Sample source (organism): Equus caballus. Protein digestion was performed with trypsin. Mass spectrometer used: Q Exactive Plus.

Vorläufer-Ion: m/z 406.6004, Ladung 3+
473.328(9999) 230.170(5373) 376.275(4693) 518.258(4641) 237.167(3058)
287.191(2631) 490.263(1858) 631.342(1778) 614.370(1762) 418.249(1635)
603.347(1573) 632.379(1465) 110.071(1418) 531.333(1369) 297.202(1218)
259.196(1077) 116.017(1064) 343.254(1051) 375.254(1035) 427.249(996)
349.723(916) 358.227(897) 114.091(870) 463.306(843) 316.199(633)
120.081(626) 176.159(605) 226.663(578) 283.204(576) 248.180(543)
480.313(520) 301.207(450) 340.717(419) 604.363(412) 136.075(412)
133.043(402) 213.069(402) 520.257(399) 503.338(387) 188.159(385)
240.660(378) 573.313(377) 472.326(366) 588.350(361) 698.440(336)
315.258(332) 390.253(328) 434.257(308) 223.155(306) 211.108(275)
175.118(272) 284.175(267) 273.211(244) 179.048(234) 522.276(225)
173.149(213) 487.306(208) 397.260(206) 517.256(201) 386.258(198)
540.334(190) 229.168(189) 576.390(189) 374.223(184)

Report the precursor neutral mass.
First m/z − 1.00728, then × 3: 1216.779 Da.

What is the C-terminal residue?
The residue is lysine (K).

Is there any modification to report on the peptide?
Yes (a TMT 6/10/11-plex tag on the N-terminus and a TMT 6/10/11-plex tag on K7).

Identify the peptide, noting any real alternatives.
(+229.16)-STLTLPK(+229.16)
Assignment confidence: high

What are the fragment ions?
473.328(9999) [y2] 230.170(5373) [tag ion] 376.275(4693) [y1] 518.258(4641) [unassigned] 237.167(3058) [y2²⁺]
287.191(2631) [unassigned] 490.263(1858) [unassigned] 631.342(1778) [unassigned] 614.370(1762) [b4-H2O] 418.249(1635) [b2]
603.347(1573) [unassigned] 632.379(1465) [b4] 110.071(1418) [unassigned] 531.333(1369) [b3] 297.202(1218) [unassigned]
259.196(1077) [unassigned] 116.017(1064) [unassigned] 343.254(1051) [unassigned] 375.254(1035) [unassigned] 427.249(996) [unassigned]
349.723(916) [unassigned] 358.227(897) [unassigned] 114.091(870) [unassigned] 463.306(843) [unassigned] 316.199(633) [unassigned]
120.081(626) [unassigned] 176.159(605) [unassigned] 226.663(578) [unassigned] 283.204(576) [unassigned] 248.180(543) [unassigned]
480.313(520) [unassigned] 301.207(450) [unassigned] 340.717(419) [unassigned] 604.363(412) [unassigned] 136.075(412) [unassigned]
133.043(402) [unassigned] 213.069(402) [unassigned] 520.257(399) [unassigned] 503.338(387) [a3] 188.159(385) [unassigned]
240.660(378) [unassigned] 573.313(377) [unassigned] 472.326(366) [unassigned] 588.350(361) [unassigned] 698.440(336) [unassigned]
315.258(332) [unassigned] 390.253(328) [a2] 434.257(308) [unassigned] 223.155(306) [unassigned] 211.108(275) [unassigned]
175.118(272) [unassigned] 284.175(267) [unassigned] 273.211(244) [unassigned] 179.048(234) [unassigned] 522.276(225) [unassigned]
173.149(213) [unassigned] 487.306(208) [unassigned] 397.260(206) [unassigned] 517.256(201) [unassigned] 386.258(198) [unassigned]
540.334(190) [unassigned] 229.168(189) [unassigned] 576.390(189) [unassigned] 374.223(184) [unassigned]

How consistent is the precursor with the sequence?
Using the theoretical m/z of 406.6005, one obtains an error of -0.2 ppm.

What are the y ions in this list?
y1 and y2.

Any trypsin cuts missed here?
Missed sites: 0.